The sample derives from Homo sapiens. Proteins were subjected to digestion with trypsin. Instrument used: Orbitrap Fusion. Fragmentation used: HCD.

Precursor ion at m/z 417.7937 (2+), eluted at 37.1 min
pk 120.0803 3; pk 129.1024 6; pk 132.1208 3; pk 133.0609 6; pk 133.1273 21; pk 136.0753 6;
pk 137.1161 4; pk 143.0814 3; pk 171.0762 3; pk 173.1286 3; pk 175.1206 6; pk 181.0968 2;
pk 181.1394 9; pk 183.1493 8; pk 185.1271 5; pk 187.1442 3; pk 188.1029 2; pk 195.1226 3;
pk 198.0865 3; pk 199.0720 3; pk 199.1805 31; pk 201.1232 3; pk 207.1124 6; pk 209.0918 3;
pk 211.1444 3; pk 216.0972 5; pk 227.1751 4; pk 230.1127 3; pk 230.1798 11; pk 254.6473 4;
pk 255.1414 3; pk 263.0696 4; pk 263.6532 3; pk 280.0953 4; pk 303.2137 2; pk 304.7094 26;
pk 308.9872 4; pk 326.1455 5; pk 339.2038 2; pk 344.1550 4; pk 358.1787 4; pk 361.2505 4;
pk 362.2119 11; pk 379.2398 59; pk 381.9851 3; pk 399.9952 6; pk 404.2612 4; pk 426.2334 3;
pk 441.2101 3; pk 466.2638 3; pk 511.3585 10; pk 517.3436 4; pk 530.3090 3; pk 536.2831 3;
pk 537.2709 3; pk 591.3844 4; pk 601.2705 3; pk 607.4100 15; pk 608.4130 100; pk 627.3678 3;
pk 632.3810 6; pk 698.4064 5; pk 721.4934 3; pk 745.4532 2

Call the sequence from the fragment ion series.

Precursor (2+) at m/z 417.7937: neutral mass 833.573 Da.

y-ion series, C-terminus onward, starting at 19.018 (water plus a proton):
y1 181.1394: +162.1216 = R(+6.02)
y3 379.2398: +198.1004 = tentatively P + T, order unknown
y4 511.3585: +132.1187 = K(+4.03)
y5 608.4130: +97.0545 = P
y6 721.4934: +113.0804 = L/I
From the last y ion up to MH+: 113.09 = L/I

That gives LLPK[Label:2H(4)](198.1004 Da)R[Label:13C(6)]; these steps do not settle the rest. Each L may be isoleucine.

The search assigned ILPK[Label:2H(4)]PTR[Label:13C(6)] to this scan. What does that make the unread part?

Gap 198.1004 -> PT (198.100)
Peptide mass: 833.573 Da (calculated).

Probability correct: 99%
Marked peaks: 181.1394 = y1, 183.1493 = internal-LP-CO, 199.1805 = a2, 211.1444 = internal-LP, 227.1751 = b2, 230.1798 = internal-PK[Label:2H(4)], 304.7094 = y5++, 361.2505 = y6++, 362.2119 = y3-NH3, 379.2398 = y3, 511.3585 = y4, 591.3844 = y5-NH3, 608.4130 = y5, 721.4934 = y6